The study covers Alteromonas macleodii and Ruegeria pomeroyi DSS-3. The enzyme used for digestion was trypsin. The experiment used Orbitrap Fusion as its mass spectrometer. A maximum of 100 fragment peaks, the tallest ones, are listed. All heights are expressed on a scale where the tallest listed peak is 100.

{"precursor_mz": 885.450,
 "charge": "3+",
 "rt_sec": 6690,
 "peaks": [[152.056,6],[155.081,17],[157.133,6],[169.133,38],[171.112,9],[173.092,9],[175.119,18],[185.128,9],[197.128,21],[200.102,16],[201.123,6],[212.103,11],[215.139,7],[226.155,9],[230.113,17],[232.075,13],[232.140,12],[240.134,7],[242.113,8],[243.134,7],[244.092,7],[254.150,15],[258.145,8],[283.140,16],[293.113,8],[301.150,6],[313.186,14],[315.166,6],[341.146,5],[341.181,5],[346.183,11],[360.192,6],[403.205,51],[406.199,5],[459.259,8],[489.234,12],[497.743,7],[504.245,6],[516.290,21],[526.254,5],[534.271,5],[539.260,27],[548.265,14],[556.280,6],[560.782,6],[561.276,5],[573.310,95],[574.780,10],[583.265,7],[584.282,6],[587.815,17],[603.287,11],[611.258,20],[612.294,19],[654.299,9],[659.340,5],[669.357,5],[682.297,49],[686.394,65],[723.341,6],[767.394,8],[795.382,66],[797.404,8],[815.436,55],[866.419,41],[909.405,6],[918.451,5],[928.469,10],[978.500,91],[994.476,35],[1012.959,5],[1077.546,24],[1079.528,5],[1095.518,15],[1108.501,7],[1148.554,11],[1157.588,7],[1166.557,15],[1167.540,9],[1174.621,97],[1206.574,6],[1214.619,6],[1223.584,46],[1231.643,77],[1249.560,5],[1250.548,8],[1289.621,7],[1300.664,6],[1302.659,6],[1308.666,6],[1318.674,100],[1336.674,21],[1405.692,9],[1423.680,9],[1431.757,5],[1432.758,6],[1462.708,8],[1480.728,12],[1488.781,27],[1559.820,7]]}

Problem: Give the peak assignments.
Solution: 175.12 is y1 +R; 232.14 is y2 +G; 346.18 is y3 +N; 403.21 is y4 +G; 516.29 is y5 +L; 573.31 is y6 +G; 686.39 is y7 +L; 815.44 is y8 +E; 978.50 is y9 +Y; 1174.62 is y11 +PV; 587.82 is y11++; 1231.64 is y12 +G; 1318.67 is y13 +S; 1431.76 is y14 +L; 1488.78 is y15 +G; 1559.82 is y16 +A; 232.08 is b2 +AC[+57.0215]; 611.26 is b5 +LEH; 682.30 is b6 +A; 795.38 is b7 +I; 866.42 is b8 +A; 994.48 is b9 +Q; 497.74 is b9++; 1095.52 is b10 +T; 548.27 is b10++; 1166.56 is b11 +A; 1223.58 is b12 +G; 612.29 is b12++; 1336.67 is b13 +L; 1480.73 is b15 +SG; 556.28 is y6-NH3; 1157.59 is y11-NH3; 1214.62 is y12-NH3; 1300.66 is y13-H2O; 489.23 is b9-NH3++; 539.26 is b10-H2O++; 1148.55 is b11-H2O; 574.78 is b11-H2O++; 603.29 is b12-H2O++; 1405.69 is b14-H2O; 1462.71 is b15-H2O; 583.27 is a5; 654.30 is a6; 1308.67 is a13; 155.08 is internal-GP; 157.13 is internal-AI-CO; 169.13 is internal-PV-CO; 171.11 is internal-GL; 173.09 is internal-TA; 185.13 is internal-AI; 197.13 is internal-PV; 200.10 is internal-AQ; 201.12 is internal-LS; 212.10 is internal-QT-H2O; 215.14 is internal-LE-CO; 230.11 is internal-QT; 240.13 is internal-GLS-H2O; 242.11 is internal-SGP; 243.13 is internal-LE; 254.15 is internal-GPV; 258.15 is internal-GLS; 283.14 is internal-AQT-H2O; 293.11 is internal-YE; 301.15 is internal-AQT; 313.19 is internal-IAQ; 315.17 is internal-GLSG; 341.18 is internal-SGPV; 360.19 is internal-PVY; 406.20 is internal-YEL; 659.34 is internal-PVYELG; 1432.76 is y14 isotope

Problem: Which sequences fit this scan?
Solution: AC[+57.0215]LEHAIAQTAGLSGPVYELGLGNGR
Conf.: 0.99

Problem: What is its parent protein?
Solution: S-adenosyl-L-methionine methyltransferase (SPO0562, Q5LVY3, Ruegeria pomeroyi), residues 27 to 52.

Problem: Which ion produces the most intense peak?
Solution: m/z 1318.674 is y13: the last 13 residues (SGPVYELGLGNGR), charge 1+.

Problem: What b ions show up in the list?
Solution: b2, b5, b6, b7, b8, b9, b10, b11, b12, b13 and b15.